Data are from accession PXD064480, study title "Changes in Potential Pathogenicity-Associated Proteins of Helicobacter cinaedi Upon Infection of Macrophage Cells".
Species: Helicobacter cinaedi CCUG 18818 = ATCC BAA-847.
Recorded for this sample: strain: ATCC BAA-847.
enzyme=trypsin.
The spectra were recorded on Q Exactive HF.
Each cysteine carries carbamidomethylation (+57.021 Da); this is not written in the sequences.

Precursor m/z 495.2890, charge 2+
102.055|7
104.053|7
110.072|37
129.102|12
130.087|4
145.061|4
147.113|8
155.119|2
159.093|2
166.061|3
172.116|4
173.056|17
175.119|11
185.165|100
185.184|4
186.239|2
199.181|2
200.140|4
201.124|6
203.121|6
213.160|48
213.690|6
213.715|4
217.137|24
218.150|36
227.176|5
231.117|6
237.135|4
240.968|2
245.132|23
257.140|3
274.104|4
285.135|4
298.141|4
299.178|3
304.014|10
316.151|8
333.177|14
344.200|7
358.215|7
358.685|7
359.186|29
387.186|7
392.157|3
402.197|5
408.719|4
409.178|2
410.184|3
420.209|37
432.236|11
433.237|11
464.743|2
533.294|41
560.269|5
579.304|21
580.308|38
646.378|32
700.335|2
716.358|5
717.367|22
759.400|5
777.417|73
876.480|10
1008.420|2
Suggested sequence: LVMLLSDAK
Reliability: near certain, 99%
Modified residues: none
Molecular formula: C44H80N10O13S
Intensity explained: 64%
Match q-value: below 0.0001
Observed mass: 988.563 Da
Order not fixed by the main ion series: none
Annotated peaks:
  104.05 imm. M
  129.10 y1-H2O
  130.09 y1-NH3
  147.11 y1
  185.17 a2
  199.18 internal LL-CO
  200.14 y2-H2O
  201.12 y2-NH3
  203.12 internal VM-CO
  213.16 b2
  217.14 internal ML-CO
  218.15 y2
  227.18 internal LL
  231.12 internal VM
  245.13 internal ML
  274.10 internal SDA
  316.15 y3-NH3
  333.18 y3
  344.20 b3
  358.22 internal MLL
  387.19 internal LSDA
  402.20 y4-H2O
  420.21 y4
  533.29 y5
  646.38 y6
  759.40 y7-H2O
  777.42 y7
  876.48 y8